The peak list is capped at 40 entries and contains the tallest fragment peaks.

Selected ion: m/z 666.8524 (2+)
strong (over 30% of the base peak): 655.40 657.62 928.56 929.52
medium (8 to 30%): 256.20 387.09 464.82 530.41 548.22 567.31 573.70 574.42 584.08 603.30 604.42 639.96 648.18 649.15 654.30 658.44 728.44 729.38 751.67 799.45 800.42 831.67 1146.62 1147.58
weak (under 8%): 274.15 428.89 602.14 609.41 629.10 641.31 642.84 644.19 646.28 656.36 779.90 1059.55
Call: SVSMPGLLWGASK - 90%
Chemical formula: C60H97N15O17S
Precursor mass error: -0.4 ppm
Matched intensity: 54%
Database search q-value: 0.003
Source protein: Translation elongation factor EF1B beta/delta subunit guanine nucleotide exchange domain-containing protein (KP509_23G080700, A0A8T2S1M7)
Protein positions: 171-183
Residues the ladder does not order: S1-V2, G6-L8, W9-K13
Ions assigned: 256.20 b3-H2O, 274.15 b3, 387.09 b4-H2O, 464.82 y9 2+, 530.41 y10 2+ or y5-H2O, 548.22 y5, 573.70 y11 2+, 654.30 b7-H2O, 657.62 precursor-H2O 2+, 831.67 y8, 928.56 y9, 929.52 y9 iso1, 1059.55 y10, 1146.62 y11, 1147.58 y11 iso1

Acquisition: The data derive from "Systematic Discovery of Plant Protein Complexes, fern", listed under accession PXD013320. The sample originates from Ceratopteris richardii. Sample conditions: run type: fraction series; material: frond extract; extract: native extract, size exclusion chromatography. The enzyme used for digestion was trypsin. Instrument | Orbitrap Fusion. Fragment masses are of low resolution, good to about 0.5 m/z.